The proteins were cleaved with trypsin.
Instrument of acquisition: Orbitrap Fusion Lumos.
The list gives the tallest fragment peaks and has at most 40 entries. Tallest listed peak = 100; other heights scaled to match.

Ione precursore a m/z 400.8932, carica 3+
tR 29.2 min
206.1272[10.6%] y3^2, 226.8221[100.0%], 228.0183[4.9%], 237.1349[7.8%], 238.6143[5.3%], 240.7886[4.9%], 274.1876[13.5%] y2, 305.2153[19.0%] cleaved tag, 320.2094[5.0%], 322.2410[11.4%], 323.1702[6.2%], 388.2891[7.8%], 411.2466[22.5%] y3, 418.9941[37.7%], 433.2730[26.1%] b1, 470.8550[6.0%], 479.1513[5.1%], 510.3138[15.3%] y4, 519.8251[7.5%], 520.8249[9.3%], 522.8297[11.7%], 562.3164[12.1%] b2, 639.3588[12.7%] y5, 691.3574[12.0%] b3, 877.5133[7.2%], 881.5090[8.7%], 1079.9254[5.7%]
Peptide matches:
#1 (tmtpro)-QEEVHVR [high, 99%]
Mass error: -0.5 ppm
Explained intensity: 36%
Observed mass: 1199.658 Da
Residues whose order the peaks leave open: V6-R7